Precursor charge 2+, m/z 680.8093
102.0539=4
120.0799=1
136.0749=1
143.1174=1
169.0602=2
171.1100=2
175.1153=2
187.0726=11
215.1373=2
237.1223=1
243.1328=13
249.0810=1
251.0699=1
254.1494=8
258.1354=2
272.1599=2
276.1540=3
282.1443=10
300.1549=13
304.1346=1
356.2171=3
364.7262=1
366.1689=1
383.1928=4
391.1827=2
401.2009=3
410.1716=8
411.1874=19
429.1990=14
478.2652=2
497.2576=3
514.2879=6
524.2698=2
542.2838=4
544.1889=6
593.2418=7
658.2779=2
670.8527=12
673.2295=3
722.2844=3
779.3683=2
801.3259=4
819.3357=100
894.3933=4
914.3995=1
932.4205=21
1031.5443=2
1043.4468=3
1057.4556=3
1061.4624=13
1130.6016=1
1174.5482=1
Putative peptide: EGLELPESDDEK
Posterior probability: 0.99
Close rivals: none
Modifications: none
Formula: C56H89N13O26
Matched intensity: 83%
From protein: Heat shock protein 90 (HPBE_LOCUS7885, A0A183FL08)
Species: Heligmosomoides polygyrus
Measured neutral mass: 1359.604 Da
Identified fragments:
102.0539=4 = a(1)
120.0799=1 = none
136.0749=1 = none
143.1174=1 = none
169.0602=2 = b(2)-18
171.1100=2 = none
175.1153=2 = none
187.0726=11 = b(2)
215.1373=2 = internal LE-28
237.1223=1 = none
243.1328=13 = internal LE
249.0810=1 = none
251.0699=1 = none
254.1494=8 = none
258.1354=2 = none
272.1599=2 = a(3)
276.1540=3 = y(2)
282.1443=10 = b(3)-18
300.1549=13 = b(3)
304.1346=1 = none
356.2171=3 = internal LEL
364.7262=1 = none
366.1689=1 = none
383.1928=4 = none
391.1827=2 = y(3)
401.2009=3 = a(4)
410.1716=8 = y(7)(2+)
411.1874=19 = b(4)-18
429.1990=14 = b(4)
478.2652=2 = none
497.2576=3 = none
514.2879=6 = a(5)
524.2698=2 = b(5)-18
542.2838=4 = b(5)
544.1889=6 = internal PESDD
593.2418=7 = y(5)
658.2779=2 = none
670.8527=12 = none
673.2295=3 = internal PESDDE
722.2844=3 = y(6)
779.3683=2 = none
801.3259=4 = y(7)-18
819.3357=100 = y(7)
894.3933=4 = none
914.3995=1 = none
932.4205=21 = y(8)
1031.5443=2 = none
1043.4468=3 = y(9)-18
1057.4556=3 = none
1061.4624=13 = y(9)
1130.6016=1 = none
1174.5482=1 = y(10)

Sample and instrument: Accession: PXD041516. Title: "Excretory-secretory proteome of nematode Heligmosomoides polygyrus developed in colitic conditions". The sample analysed here came from Heligmosomoides polygyrus bakeri. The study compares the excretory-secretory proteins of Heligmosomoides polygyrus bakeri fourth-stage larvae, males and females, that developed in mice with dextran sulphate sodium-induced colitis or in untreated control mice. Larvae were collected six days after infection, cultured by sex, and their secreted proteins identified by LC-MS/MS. Conditions of this sample: material: excretory-secretory products; time: L4 stage (6 days post infection). The digesting enzyme was trypsin. The mass spectrometer used for acquisition was LTQ Orbitrap Elite.